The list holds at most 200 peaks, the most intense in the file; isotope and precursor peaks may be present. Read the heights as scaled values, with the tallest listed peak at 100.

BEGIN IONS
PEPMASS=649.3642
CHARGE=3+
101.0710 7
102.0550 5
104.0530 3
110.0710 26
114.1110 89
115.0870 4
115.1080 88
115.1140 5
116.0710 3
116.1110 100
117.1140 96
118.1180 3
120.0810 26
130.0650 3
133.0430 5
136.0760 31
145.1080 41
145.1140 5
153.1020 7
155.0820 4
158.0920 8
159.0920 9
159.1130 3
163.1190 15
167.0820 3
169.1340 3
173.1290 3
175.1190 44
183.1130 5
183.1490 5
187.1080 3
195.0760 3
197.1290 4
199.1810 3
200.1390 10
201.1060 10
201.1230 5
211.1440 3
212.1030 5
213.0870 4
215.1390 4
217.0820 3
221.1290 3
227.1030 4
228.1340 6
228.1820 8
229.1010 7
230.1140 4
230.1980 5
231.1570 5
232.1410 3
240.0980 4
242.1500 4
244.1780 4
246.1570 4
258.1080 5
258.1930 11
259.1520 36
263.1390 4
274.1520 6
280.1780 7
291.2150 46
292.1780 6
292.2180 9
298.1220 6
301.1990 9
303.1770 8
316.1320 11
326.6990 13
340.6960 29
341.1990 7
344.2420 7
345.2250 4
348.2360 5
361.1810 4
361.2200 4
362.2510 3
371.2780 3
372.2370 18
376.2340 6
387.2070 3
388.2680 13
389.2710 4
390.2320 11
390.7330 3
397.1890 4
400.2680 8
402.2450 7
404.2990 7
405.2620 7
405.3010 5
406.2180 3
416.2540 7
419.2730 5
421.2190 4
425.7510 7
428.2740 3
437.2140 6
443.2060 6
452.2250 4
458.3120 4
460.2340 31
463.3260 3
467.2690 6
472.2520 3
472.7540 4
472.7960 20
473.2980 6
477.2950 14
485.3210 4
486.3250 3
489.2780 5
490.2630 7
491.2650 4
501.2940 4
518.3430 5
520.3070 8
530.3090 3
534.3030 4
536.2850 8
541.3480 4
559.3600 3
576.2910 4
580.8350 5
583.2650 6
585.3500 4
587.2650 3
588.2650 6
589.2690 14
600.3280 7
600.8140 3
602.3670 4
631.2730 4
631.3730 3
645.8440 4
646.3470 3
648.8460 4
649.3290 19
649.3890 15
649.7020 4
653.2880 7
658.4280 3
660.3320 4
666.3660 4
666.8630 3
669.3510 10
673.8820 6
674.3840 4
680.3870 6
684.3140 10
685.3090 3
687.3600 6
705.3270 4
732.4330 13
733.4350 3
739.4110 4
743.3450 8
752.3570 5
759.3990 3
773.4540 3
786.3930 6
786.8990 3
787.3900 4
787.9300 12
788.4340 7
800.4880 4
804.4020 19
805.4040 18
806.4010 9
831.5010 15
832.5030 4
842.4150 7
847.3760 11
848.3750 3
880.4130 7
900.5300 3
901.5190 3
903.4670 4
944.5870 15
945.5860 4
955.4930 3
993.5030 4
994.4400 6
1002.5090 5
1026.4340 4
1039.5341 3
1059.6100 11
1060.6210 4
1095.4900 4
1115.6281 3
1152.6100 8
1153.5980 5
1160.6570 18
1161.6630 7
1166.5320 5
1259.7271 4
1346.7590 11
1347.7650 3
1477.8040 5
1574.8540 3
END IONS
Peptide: (itraq4)-NLPMSVTDIVK(itraq4)PGMR
Estimated confidence: 0.99
Lower-ranked matches: none found
Elemental formula: C79[13C]6H148N22[15N]2O23S2
Share of listed intensity explained: 46%
Backbone bonds with an ion: 12 of 14
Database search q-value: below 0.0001
Source protein: DnaJ homolog subfamily B member 4 (Dnajb4, Q9D832)
Location: 276-290
Taxon: Mus musculus
Observed mass: 1945.071 Da
Order not fixed by the main ion series: P12-M14
Peak identities: [(175.12, "y1 +R"), (460.23, "y4 +PGM"), (732.43, "y5 +K(itraq4)"), (831.50, "y6 +V"), (416.25, "y6(2+)"), (944.59, "y7 +I"), (472.80, "y7(2+)"), (1059.61, "y8 +D"), (530.31, "y8(2+)"), (1160.66, "y9 +T"), (580.84, "y9(2+)"), (1259.73, "y10 +V"), (1346.76, "y11 +S"), (673.88, "y11(2+)"), (1477.80, "y12 +M"), (739.41, "y12(2+)"), (1574.85, "y13 +P"), (787.93, "y13(2+)"), (259.15, "b1 +(itraq4)-N"), (372.24, "b2 +L"), (600.33, "b4 +PM"), (687.36, "b5 +S"), (1002.51, "b8 +VTD"), (158.09, "y1-17"), (443.21, "y4-17"), (669.35, "b5-18"), (231.16, "a1"), (344.24, "a2"), (298.12, "internal-PMS-18"), (316.13, "internal-PMS"), (631.27, "internal-PMSVTD"), (104.05, "imm. M"), (145.11, "intact tag"), (114.11, "reporter ion"), (115.11, "reporter ion"), (115.11, "reporter ion"), (116.11, "reporter ion"), (117.11, "reporter ion"), (118.12, "reporter ion M+1"), (473.30, "y7(2+) M+1"), (674.38, "y11(2+) M+1"), (733.44, "y5 M+1"), (788.43, "y13(2+) M+1"), (832.50, "y6 M+1"), (945.59, "y7 M+1"), (1060.62, "y8 M+1"), (1161.66, "y9 M+1"), (1347.77, "y11 M+1")]

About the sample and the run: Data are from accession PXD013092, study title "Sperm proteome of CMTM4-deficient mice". The sample was sourced from Mus musculus. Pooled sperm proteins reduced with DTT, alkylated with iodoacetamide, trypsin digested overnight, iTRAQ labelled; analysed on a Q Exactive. Sample conditions: material: sperm; itraq mix: Cmtm4 knockout and wild type. The protein sample was treated with trypsin for digestion. The instrument was Q Exactive.